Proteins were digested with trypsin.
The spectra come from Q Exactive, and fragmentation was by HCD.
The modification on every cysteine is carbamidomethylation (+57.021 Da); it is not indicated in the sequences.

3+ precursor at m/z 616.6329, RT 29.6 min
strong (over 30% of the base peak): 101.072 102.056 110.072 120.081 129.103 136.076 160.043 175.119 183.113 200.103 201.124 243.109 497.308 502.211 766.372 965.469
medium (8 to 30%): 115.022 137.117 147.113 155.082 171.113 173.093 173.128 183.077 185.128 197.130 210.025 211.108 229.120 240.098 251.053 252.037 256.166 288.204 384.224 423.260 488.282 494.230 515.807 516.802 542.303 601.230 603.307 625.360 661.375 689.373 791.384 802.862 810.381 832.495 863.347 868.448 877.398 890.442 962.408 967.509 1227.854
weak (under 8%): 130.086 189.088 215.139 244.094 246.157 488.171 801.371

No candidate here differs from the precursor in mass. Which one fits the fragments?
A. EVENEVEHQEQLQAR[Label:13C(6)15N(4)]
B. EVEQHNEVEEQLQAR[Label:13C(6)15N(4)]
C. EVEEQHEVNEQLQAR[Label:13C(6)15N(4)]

Answer: C
The matched b and y ions number 7 for A, 7 for B and 9 for C.

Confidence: 99%
Peak assignments: imm. Q (101.072) | a1 (102.056) | imm. H (110.072) | y1 (185.128) | a2 (201.124) | b2-18 (211.108) | b2 (229.120) | y2 (256.166) | y3 (384.224) | y4 (497.308) | y5 (625.360) | y13-18^2 (801.371) | y13^2 (810.381) | b7-18 (863.347) | y7 (868.448) | b8-18 (962.408) | y8 (967.509)